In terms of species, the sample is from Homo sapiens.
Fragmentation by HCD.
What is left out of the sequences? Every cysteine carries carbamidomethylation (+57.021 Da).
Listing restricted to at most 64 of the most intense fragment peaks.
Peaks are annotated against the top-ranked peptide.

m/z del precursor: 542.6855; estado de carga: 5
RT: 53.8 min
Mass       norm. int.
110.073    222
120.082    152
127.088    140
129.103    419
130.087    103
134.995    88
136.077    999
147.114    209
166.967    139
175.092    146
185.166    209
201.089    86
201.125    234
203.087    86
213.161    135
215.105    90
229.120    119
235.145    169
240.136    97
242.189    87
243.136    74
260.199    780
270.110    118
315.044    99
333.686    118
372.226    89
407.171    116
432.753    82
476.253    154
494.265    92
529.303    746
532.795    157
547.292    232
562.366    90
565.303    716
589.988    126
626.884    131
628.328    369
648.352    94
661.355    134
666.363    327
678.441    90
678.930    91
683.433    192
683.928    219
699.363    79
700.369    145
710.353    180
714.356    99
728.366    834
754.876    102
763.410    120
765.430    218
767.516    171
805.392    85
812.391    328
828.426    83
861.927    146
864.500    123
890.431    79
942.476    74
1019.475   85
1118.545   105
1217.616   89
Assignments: 147.11 -> y1; 260.20 -> y2; 529.30 -> y5; 666.36 -> y6; 333.69 -> y6(2+); 765.43 -> y7; 864.50 -> y8; 432.75 -> y8(2+); 532.80 -> y10(2+); 699.36 -> y13(2+); 763.41 -> y14(2+); 589.99 -> y16(3+); 628.33 -> y17(3+); 661.36 -> y18(3+); 494.27 -> b4; 565.30 -> b5; 728.37 -> b6; 714.36 -> b12(2+); 129.10 -> y1-H2O; 130.09 -> y1-NH3; 242.19 -> y2-H2O; 648.35 -> y6-H2O; 476.25 -> b4-H2O; 547.29 -> b5-H2O; 710.35 -> b6-H2O; 700.37 -> a6; 201.09 -> internal-AE; 201.13 -> internal-DL-CO; 215.11 -> internal-VD; 229.12 -> internal-DL; 243.14 -> internal-LE; 270.11 -> internal-PGD; 407.17 -> internal-HPGD; 110.07 -> imm H; 120.08 -> imm F; 136.08 -> imm Y
Proposed sequence: KTYTAYVDLEKDFAAEVVHPGDLK
Certainty: very strong, 99%
Calculated monoisotopic mass: 2708.3697 Da
Backbone bonds with an ion: 15 of 23
Source protein: Tyrosine--tRNA ligase, cytoplasmic (YARS1, P54577)
Species: Homo sapiens
Order taken from the database: K1-T4, L9-E10, F13-A14, A15-E16, P20-D22